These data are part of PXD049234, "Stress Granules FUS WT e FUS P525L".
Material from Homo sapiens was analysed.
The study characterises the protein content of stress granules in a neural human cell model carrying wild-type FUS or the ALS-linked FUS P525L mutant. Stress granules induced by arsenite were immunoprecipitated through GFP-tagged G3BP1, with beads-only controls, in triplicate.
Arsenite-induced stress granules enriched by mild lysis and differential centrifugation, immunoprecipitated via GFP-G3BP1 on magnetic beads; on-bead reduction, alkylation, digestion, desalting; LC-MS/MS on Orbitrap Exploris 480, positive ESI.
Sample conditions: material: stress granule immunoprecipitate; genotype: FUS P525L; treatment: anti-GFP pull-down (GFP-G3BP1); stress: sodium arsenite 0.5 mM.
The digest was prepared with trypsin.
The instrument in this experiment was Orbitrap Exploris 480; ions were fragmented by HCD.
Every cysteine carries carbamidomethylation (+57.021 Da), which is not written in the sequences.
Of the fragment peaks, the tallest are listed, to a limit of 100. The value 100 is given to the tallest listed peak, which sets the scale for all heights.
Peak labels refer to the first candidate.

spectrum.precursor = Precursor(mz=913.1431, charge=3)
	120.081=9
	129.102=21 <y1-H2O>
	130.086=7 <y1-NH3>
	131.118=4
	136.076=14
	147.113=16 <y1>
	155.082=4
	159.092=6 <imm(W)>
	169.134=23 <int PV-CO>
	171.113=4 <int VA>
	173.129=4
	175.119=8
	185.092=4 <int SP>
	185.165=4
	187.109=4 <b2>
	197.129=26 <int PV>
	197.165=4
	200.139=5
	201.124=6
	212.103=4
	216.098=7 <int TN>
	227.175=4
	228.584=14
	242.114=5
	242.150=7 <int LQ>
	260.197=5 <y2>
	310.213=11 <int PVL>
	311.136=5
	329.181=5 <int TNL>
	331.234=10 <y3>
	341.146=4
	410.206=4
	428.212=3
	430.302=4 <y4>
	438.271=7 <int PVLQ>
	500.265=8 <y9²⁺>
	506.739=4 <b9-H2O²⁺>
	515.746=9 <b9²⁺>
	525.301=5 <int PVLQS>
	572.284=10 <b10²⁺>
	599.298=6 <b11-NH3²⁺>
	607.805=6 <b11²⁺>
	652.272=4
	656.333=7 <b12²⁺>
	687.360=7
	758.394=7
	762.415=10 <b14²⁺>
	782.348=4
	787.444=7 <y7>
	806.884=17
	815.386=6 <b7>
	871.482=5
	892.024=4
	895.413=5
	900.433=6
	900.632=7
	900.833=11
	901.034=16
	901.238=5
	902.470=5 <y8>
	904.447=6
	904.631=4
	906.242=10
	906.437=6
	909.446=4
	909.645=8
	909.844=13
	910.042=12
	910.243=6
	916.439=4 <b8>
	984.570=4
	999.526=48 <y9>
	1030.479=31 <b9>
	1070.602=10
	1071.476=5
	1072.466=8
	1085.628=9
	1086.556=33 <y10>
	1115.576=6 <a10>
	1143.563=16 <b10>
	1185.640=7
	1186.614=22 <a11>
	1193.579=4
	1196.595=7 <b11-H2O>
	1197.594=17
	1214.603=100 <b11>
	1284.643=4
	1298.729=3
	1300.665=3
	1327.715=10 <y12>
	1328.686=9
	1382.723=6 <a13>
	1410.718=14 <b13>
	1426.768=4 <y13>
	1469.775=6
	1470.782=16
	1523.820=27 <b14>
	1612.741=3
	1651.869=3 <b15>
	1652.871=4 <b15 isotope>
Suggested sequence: SVDRLDETNLAPVLQSPDGNWVALK
Posterior probability: 99%
Modifications: none
Mass error: -0.3 ppm
Cleavages seen: 17 of 24
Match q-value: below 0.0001
Source protein: Rab effector MyRIP (MYRIP, Q8NFW9)
Species: Homo sapiens
Precursor neutral mass: 2736.407 Da
Order not fixed by the main ion series: S1-V2, D3-E7, G19-W21